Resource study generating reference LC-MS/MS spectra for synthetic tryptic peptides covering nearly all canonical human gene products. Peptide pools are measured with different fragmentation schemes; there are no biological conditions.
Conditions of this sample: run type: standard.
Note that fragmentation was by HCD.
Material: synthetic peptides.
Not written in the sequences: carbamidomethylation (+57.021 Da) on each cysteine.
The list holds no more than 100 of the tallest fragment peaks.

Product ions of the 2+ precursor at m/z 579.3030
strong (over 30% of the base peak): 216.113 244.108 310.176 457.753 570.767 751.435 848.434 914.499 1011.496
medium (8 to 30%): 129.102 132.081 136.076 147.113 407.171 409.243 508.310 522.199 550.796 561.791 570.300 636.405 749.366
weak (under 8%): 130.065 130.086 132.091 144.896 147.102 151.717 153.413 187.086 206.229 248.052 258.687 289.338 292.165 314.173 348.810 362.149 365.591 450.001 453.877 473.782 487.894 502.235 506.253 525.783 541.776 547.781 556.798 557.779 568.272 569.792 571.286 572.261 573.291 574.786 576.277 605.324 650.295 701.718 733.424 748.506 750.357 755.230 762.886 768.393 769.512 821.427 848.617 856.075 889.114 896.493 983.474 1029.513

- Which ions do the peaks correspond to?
  147.113 -> y1 +K | 310.176 -> y2 +Y | 409.243 -> y3 +V | 508.310 -> y4 +V | 636.405 -> y5 +K | 751.435 -> y6 +D | 914.499 -> y7 +Y | 457.753 -> y7^2 | 550.796 -> y8^2 +W | 244.108 -> b2 +GW | 407.171 -> b3 +Y | 522.199 -> b4 +D | 650.295 -> b5 +K | 749.366 -> b6 +V | 848.434 -> b7 +V | 1011.496 -> b8 +Y | 506.253 -> b8^2 | 129.102 -> y1-18 | 130.086 -> y1-17 | 292.165 -> y2-18 | 733.424 -> y6-18 | 896.493 -> y7-18 | 216.113 -> a2 | 570.300 -> precursor-18^2 | 136.076 -> imm Y

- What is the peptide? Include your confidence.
  GWYDKVVYK, 99%